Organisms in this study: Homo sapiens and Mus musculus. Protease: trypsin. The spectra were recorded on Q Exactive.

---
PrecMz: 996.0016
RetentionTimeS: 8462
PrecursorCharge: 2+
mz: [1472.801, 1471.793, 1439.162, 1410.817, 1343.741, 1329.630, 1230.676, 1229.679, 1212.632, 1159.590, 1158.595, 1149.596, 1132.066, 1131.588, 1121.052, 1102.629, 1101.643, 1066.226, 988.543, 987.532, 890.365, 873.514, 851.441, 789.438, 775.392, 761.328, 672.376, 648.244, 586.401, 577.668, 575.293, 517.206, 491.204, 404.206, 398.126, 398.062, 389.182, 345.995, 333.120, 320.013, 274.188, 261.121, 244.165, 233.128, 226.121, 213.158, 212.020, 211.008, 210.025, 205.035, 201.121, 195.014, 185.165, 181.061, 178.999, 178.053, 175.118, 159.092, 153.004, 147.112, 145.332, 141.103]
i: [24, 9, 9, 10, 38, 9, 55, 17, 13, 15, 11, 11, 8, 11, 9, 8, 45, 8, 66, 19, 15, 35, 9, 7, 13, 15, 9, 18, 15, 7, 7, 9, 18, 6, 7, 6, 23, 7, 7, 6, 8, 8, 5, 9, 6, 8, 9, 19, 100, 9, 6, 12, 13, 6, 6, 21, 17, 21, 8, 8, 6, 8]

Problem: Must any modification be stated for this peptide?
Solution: Yes, record deamidation on N10.

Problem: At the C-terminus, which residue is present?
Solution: That is arginine (R).

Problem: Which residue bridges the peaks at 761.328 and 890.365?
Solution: They sit 129.037 apart, and that matches glutamate (E) (residue mass 129.043).

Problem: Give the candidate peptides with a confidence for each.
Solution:
1. MSGGWELELN[+0.9840]GTEAKLVR, probability 99%

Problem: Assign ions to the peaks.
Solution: 175.118: y1; 274.188: y2; 586.401: y5; 873.514: y8; 988.543: y9; 1101.643: y10; 1230.676: y11; 1343.741: y12; 672.376: y12++; 1472.801: y13; 333.120: b4; 648.244: b6; 761.328: b7; 890.365: b8; 185.165: internal LV-CO; 213.158: internal LV; 159.092: immonium W

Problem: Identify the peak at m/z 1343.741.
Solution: The m/z 1343.741 peak is y12, meaning the last 12 residues (LELNGTEAKLVR), charge 1+.

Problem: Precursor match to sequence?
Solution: +2.8 ppm, based on a calculated m/z of 995.9988.

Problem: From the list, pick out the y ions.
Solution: y1, y2, y5, y8, y9, y10, y11, y12 and y13.

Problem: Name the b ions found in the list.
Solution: b4, b6, b7 and b8.